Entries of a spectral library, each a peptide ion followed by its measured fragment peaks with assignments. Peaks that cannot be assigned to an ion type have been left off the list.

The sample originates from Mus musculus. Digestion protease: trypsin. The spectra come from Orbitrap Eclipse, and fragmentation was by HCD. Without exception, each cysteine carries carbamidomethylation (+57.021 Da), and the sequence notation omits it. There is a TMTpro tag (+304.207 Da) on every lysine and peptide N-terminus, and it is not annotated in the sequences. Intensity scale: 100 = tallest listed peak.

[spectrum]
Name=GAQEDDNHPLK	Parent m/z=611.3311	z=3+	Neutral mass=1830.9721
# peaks
110.071:100 "immonium H"
661.456:95 "y3"
451.319:66 "y1"
1034.470:53 "b7"
920.427:39 "b6"
564.404:35 "y2"
561.331:29 "b3"
433.272:27 "b2"
805.401:15 "b5"
362.235:14 "b1"
305.214:13 "whole tag"
690.374:11 "b4"
1006.475:11 "a7"
331.232:9 "y3 2+"
252.109:8 "int. NH"
405.278:8 "a2"
586.268:6 "b8 2+"
224.114:5 "int. NH-CO"
533.336:5 "a3"
235.118:4 "int. HP"
Assignment confidence: near certain, 99%

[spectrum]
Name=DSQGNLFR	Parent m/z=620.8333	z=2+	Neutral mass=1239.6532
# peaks
821.425:100 "y7"
175.119:43 "y1"
806.395:26 "b5"
420.241:17 "b1"
305.160:14 "y2-NH3"
120.081:13 "immonium F"
606.336:9 "y5"
158.092:9 "y1-NH3"
112.087:9 "immonium R-NH3"
532.287:8 "y4-NH3"
919.479:8 "b6"
692.353:8 "b4"
635.332:8 "b3"
305.214:7 "whole tag"
507.272:7 "b2"
322.187:6 "y2"
778.400:6 "a5"
734.394:6 "y6"
891.484:5 "a6"
387.161:4 "int. SQGN"
216.098:4 "int. SQ"
285.155:4 "int. GNL"
803.415:4 "y7-H2O"
435.272:4 "y3"
804.398:4 "y7-NH3"
418.244:4 "y3-NH3"
549.314:3 "y4"
Assignment confidence: near certain, 99%

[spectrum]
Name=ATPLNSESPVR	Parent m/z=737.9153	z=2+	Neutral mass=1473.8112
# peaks
376.251:100 "b1"
175.119:88 "y1"
458.272:74 "y4"
305.214:57 "whole tag"
998.524:48 "y9"
477.299:36 "b2"
354.213:27 "y3-NH3"
348.256:26 "a1"
1099.577:26 "y10"
325.187:21 "int. PLN"
729.398:18 "prec-NH3 2+"
687.434:17 "b4"
158.092:16 "y1-NH3"
371.239:14 "y3"
1017.555:13 "b7"
412.220:13 "int. PLNS"
771.362:12 "y7-NH3"
Assignment confidence: near certain, 99%

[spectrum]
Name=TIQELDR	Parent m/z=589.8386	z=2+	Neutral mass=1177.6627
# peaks
175.119:100 "y1"
776.446:27 "b4"
406.262:25 "b1"
519.346:23 "b2"
403.230:23 "y3"
647.404:20 "b3"
1004.551:14 "b6"
273.119:13 "y2-NH3"
158.092:12 "y1-NH3"
305.214:10 "whole tag"
773.414:9 "y6"
371.192:9 "int. IQE"
748.451:6 "a4"
580.833:5 "prec-H2O 2+"
386.203:5 "y3-NH3"
643.304:5 "y5-NH3"
660.331:5 "y5"
889.530:5 "b5"
290.146:4 "y2"
532.272:4 "y4"
112.087:4 "immonium R-NH3"
491.351:4 "a2"
501.335:4 "b2-H2O"
Assignment confidence: near certain, 99%

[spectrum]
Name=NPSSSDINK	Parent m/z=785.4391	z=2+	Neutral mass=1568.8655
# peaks
419.257:100 "b1"
305.214:62 "whole tag"
1151.621:41 "y8"
892.433:40 "b6"
565.362:34 "y2"
451.320:34 "y1"
391.262:24 "a1"
678.446:22 "y3"
880.505:14 "y5"
1005.513:11 "b7"
474.184:10 "int. PSSSD"
776.928:9 "prec-NH3 2+"
793.475:7 "y4"
967.540:7 "y6"
548.335:5 "y2-NH3"
Assignment confidence: near certain, 99%